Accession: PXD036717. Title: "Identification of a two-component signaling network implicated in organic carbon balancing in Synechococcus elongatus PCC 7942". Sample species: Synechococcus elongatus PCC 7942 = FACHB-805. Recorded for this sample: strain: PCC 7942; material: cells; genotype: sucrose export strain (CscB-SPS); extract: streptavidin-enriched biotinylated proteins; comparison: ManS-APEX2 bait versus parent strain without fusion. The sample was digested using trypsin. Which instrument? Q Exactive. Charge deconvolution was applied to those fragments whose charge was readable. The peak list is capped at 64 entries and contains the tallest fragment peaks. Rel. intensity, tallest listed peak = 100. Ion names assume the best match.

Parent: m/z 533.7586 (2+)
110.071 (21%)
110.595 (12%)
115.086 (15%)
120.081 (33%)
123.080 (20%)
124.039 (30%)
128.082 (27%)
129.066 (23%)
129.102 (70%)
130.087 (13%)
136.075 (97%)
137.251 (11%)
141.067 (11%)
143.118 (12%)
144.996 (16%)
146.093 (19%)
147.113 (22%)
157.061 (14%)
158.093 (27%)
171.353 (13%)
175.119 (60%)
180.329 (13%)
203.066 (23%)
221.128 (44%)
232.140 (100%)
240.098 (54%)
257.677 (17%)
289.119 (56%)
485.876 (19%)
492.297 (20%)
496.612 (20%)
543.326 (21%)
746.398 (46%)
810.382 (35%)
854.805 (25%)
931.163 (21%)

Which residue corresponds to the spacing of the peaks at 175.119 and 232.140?
The separation is 57.021, consistent with glycine (G) at residue mass 57.021.

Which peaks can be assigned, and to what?
175.12 y1 +R; 232.14 y2 +G; 492.30 y4 +FL; 810.38 y7 +GNM[+15.9949]; 158.09 y1-NH3; 746.40 y7-CH4SO; 240.10 b2-NH3; 120.08 imm(F)

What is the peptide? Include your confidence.
QQGNM[+15.9949]FLGR
Confidence: confident

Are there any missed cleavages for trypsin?
No missed cleavages.

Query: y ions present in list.
y1, y2, y4 and y7.